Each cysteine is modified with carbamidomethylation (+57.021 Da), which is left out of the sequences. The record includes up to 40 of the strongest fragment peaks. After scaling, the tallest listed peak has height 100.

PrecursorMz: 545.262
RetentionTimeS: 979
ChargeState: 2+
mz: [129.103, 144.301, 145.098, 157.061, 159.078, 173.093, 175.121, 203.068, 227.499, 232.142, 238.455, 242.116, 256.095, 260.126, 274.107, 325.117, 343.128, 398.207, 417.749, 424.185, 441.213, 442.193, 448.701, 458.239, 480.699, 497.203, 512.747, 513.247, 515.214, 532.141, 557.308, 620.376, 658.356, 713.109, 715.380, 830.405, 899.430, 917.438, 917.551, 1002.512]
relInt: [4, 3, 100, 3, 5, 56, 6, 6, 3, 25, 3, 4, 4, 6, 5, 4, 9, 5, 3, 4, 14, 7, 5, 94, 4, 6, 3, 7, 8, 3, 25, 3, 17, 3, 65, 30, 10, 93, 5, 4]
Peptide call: TASDGTVPEGR
Conf.: secure
Other possibilities: n/a
Calculated monoisotopic mass: 1088.5098 Da
Backbone bonds with an ion: 8 of 10
Protein: Tuberin (LOC113508080, A0A7E5X383)
Observed mass: 1088.509 Da
Residues whose order the peaks leave open: T1-A2, P8-E9
Labelled peaks: a2 145.098, int AS 159.078, b2 173.093, y1 175.121, int SD 203.068, y2 232.142, b3-18 242.116, int ASD-18 256.095, b3 260.126, int ASD 274.107, y4-17 441.213, y4 458.239, b6-18 515.214, y5 557.308, y6 658.356, y7 715.380, y8 830.405, y9-18 899.430, y9 917.438

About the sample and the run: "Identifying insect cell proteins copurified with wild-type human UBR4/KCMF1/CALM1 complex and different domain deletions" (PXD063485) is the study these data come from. The sample material stems from Trichoplusia ni. Complexes overexpressed in High Five cells, purified by HisTrap and size-exclusion chromatography; in-solution urea denaturation, DTT/IAA, digestion with trypsin, LysC or AspN (semi-specific N-terminal search); Orbitrap Exploris 480. The digest was prepared with trypsin. Spectra from Orbitrap Exploris 480, fragmentation method HCD.